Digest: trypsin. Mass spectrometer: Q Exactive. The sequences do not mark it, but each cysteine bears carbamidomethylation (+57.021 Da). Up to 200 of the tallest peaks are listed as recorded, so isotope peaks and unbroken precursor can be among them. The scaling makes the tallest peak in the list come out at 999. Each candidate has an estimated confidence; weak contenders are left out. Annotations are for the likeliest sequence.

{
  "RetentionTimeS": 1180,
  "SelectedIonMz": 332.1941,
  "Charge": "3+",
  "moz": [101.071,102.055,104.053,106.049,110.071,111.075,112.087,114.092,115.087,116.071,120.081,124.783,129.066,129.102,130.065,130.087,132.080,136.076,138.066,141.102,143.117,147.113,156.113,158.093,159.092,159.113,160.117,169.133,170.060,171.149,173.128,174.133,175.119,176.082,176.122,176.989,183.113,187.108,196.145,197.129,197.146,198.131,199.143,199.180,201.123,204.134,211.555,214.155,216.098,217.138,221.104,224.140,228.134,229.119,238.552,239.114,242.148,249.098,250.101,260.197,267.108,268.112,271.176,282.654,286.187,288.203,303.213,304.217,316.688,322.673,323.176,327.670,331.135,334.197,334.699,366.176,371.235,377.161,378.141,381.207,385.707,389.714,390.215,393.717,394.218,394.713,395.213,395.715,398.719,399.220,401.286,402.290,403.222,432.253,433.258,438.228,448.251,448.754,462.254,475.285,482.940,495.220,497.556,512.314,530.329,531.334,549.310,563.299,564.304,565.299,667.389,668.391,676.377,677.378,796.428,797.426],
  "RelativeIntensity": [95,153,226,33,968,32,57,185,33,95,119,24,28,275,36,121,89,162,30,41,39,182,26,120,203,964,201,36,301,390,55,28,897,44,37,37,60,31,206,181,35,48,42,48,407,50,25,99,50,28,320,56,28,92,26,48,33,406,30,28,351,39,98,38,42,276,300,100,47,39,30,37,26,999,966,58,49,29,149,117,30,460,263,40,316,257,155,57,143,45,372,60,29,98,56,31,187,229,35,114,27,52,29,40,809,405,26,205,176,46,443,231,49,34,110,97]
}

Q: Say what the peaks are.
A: [(175.119, "y1+ +R"), (288.203, "y2+ +I"), (401.286, "y3+ +I"), (530.329, "y4+ +E"), (667.389, "y5+ +H"), (334.197, "y5++"), (796.428, "y6+ +E"), (398.719, "y6++"), (448.251, "y7++ +V"), (199.143, "b2+ +VV"), (158.093, "y1-NH3+"), (271.176, "y2-NH3+"), (512.314, "y4-H2O+"), (389.714, "y6-H2O++"), (171.149, "a2+"), (201.123, "internal-VE-CO"), (229.119, "internal-VE"), (239.114, "internal-EH-CO"), (249.098, "internal-EH-H2O"), (267.108, "internal-EH"), (366.176, "internal-VEH"), (495.220, "internal-VEHE"), (102.055, "imm(E)"), (110.071, "imm(H)"), (112.087, "imm(R-NH3)"), (111.075, "imm(H) 13C"), (176.122, "y1+ 13C"), (250.101, "internal-EH-H2O 13C"), (268.112, "internal-EH 13C"), (390.215, "y6-H2O++ 13C"), (399.220, "y6++ 13C"), (402.290, "y3+ 13C"), (531.334, "y4+ 13C"), (668.391, "y5+ 13C"), (797.426, "y6+ 13C")]

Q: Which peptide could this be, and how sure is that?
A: VVEHEIIR (99%)

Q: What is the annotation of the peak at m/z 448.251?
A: m/z 448.251 is assigned as y7++, that is, the last 7 residues (VEHEIIR), charge 2+.

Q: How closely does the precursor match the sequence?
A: The computed m/z is 332.1942; the error is therefore -0.3 ppm.

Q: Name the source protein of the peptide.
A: RRM domain-containing protein (OsJ_07373, B9F0V6), residues 129 to 136 (other genes whose proteins hold it: 1).